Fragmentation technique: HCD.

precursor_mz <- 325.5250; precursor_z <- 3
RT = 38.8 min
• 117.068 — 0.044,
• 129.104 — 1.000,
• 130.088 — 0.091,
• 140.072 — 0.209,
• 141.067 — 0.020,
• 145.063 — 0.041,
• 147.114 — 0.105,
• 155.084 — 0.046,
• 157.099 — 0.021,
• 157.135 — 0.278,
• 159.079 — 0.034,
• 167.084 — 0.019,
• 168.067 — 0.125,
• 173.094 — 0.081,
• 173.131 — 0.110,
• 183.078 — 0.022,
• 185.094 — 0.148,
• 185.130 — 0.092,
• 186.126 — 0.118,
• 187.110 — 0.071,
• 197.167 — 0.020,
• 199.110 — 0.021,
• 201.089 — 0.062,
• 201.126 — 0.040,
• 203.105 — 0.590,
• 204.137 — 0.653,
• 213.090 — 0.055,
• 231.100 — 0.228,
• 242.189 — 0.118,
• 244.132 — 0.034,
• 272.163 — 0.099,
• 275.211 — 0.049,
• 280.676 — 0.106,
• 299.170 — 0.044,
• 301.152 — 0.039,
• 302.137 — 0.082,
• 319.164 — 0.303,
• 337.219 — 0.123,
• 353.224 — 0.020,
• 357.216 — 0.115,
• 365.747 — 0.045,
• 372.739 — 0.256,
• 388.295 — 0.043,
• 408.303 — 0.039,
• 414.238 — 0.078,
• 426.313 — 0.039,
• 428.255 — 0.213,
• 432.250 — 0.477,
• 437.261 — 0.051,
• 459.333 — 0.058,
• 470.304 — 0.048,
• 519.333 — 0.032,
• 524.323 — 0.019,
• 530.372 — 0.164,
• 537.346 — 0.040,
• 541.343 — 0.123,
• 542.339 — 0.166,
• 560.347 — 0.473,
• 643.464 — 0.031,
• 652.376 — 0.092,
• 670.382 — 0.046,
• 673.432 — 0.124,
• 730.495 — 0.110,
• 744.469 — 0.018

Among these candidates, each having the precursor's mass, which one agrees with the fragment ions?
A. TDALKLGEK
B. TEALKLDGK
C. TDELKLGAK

Selected: B, TEALKLDGK. Matching the b and y ions to the spectrum gives 2 for A, 14 for B and 2 for C.

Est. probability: 99%
Peak annotations:
- 129.104: y1-H2O+
- 130.088: y1-NH3+
- 147.114: y1+
- 157.135: internal-AL-CO
- 173.094: internal-EA-CO
- 183.078: internal-EA-H2O
- 185.130: internal-AL
- 186.126: y2-H2O+
- 187.110: y2-NH3+
- 201.089: internal-EA
- 203.105: a2+
- 204.137: y2+
- 213.090: b2-H2O+
- 231.100: b2+
- 242.189: internal-LK
- 272.163: b5++
- 280.676: y5++
- 301.152: y3-H2O+
- 302.137: b3+
- 319.164: y3+
- 337.219: y6++
- 357.216: internal-KLD
- 372.739: y7++
- 414.238: y4-H2O+
- 426.313: internal-ALKL
- 428.255: y8-H2O++
- 432.250: y4+
- 437.261: y8++
- 470.304: internal-LKLD
- 542.339: y5-H2O+
- 560.347: y5+
- 673.432: y6+
- 744.469: y7+